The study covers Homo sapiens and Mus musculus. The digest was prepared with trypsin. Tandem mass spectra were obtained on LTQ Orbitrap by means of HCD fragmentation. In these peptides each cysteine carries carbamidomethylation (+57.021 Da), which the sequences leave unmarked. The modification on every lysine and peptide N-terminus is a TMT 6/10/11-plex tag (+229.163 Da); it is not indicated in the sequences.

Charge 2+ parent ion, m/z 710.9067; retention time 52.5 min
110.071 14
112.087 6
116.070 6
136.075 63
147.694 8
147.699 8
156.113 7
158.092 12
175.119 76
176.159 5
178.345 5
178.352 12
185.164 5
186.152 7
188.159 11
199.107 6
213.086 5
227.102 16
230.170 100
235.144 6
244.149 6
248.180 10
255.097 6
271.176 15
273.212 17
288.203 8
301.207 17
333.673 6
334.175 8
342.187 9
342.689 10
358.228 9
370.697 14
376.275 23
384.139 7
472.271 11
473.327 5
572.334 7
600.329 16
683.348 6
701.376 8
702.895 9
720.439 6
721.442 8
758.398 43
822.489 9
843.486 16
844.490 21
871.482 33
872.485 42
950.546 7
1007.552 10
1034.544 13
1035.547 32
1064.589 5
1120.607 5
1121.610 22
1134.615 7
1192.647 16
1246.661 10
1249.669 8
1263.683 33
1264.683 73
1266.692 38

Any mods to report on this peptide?
None to report.

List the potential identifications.
AGNQTGLYVLR [0.99]

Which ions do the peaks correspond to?
immonium R-NH3	112.087
immonium Y	136.075
y1-NH3	158.092
y1	175.119
cleaved tag	230.170
y2-NH3	271.176
a1	273.212
y2	288.203
b1	301.207
int(GLY)	334.175
b2	358.228
b3	472.271
a4	572.334
b4	600.329
b5	701.376
y6	720.439
b6	758.398
a7	843.486
b7	871.482
b8	1034.544
y10	1120.607